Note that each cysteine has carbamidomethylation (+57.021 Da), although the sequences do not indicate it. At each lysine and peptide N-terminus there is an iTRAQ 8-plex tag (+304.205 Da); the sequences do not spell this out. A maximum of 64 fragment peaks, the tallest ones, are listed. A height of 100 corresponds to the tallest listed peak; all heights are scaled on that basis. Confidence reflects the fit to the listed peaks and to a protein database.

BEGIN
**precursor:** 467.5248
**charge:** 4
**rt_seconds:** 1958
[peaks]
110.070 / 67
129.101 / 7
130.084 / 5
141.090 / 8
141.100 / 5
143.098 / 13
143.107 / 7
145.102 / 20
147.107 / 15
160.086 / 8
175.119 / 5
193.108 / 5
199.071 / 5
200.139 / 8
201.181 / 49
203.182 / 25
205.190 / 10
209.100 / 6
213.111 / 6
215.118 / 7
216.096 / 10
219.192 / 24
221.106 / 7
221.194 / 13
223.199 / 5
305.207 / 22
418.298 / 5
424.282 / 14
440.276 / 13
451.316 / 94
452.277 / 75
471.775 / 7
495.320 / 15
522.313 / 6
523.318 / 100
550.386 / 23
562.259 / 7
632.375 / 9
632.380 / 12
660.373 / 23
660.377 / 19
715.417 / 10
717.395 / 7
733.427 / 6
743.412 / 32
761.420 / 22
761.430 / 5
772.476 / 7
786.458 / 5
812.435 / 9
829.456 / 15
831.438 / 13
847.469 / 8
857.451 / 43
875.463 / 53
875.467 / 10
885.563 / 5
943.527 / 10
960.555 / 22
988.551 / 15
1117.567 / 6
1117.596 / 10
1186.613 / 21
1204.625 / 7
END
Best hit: FAHTNIESLVK
Certainty: 99%
Mods: only the fixed ones
Calculated mass: 1866.0825 Da
Intensity explained: 55%
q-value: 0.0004
Observed mass: 1866.070 Da
Annotated peaks:
451.316 → y(1)+
550.386 → y(2)+
440.276 → y(5)++
452.277 → b(1)+
523.318 → b(2)+
660.377 → b(3)+
761.430 → b(4)+
875.467 → b(5)+
988.551 → b(6)+
1117.596 → b(7)+
1204.625 → b(8)+
743.412 → b(4)-H2O+
857.451 → b(5)-H2O+
1186.613 → b(8)-H2O+
424.282 → a(1)+
495.320 → a(2)+
632.380 → a(3)+
733.427 → a(4)+
847.469 → a(5)+
960.555 → a(6)+
216.096 → int(TN)
110.070 → immonium H

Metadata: Taxon: Mus musculus. Experimental condition: material: cultured fibroblast cells; time: 24 h treatment; medium: DMEM with 10% fetal bovine serum; mixed in run: normal NIH-3T3 and Ras-transformed NIH-3T3 cells treated with vehicle (DMSO), geldanamycin, PU-H71 or pochoxime A. Proteins were digested with trypsin. Instrument: TripleTOF 5600.